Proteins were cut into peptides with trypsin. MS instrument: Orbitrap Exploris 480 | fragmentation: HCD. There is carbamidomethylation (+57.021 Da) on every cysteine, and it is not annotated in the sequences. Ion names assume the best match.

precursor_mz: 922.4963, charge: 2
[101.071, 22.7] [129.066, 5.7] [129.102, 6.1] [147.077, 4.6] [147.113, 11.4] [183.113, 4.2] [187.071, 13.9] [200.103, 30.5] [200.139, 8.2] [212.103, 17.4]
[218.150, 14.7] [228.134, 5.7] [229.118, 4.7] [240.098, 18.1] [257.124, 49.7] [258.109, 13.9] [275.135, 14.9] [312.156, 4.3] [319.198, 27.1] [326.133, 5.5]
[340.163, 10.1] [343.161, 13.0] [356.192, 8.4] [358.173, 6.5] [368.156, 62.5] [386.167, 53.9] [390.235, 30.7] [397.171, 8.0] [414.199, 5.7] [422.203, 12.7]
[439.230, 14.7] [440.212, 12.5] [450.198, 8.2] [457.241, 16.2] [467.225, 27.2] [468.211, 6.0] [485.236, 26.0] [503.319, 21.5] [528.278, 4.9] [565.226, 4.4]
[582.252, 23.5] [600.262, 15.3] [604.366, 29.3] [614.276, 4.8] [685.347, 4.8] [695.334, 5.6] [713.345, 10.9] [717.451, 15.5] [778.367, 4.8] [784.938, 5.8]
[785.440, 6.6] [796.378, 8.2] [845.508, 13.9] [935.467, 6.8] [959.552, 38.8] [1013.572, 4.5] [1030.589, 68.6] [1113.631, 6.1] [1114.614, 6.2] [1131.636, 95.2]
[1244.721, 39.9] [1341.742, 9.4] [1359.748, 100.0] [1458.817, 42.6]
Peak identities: y1 +K 147.113, y2 +A 218.150, y3 +T 319.198, y4 +A 390.235, y5 +L 503.319, y6 +T 604.366, y7 +L 717.451, y8 +Q 845.508, y9 +N 959.552, y10 +A 1030.589, y11 +T 1131.636, y12 +L 1244.721, y13 +D 1359.748, y14 +V 1458.817, b2 +EG 187.071, b3 +A 258.109, b4 +Q 386.167, b5 +V 485.236, b6 +D 600.262, b7 +L 713.345, y1-H2O 129.102, y2-H2O 200.139, y10-NH3 1013.572, y11-H2O 1113.631, y11-NH3 1114.614, y13-H2O 1341.742, y15-H2O 2+ 784.938, b3-H2O 240.098, b4-H2O 368.156, b5-H2O 467.225, b5-NH3 468.211, b6-H2O 582.252, b7-H2O 695.334, b8-H2O 796.378, a4 358.173, a5 457.241, a7 685.347, int. GA 129.066, int. AQ 200.103, int. QV 228.134, int. DL 229.118, int. GAQ 257.124, int. QVD 343.161, int. NQL 356.192, int. AQVD 414.199, Q immonium 101.071, y15-H2O 2+ isotope 785.440
Peptide call: EGAQVDLTANQLTLATAK [very likely]
Modifications: none | Molecular formula: C78H134N22O29 | Calculated mass: 1842.9687 Da | Precursor error: +5.1 ppm | Matched intensity: 88% | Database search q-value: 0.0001 | Order not fixed by the main ion series: E1-G2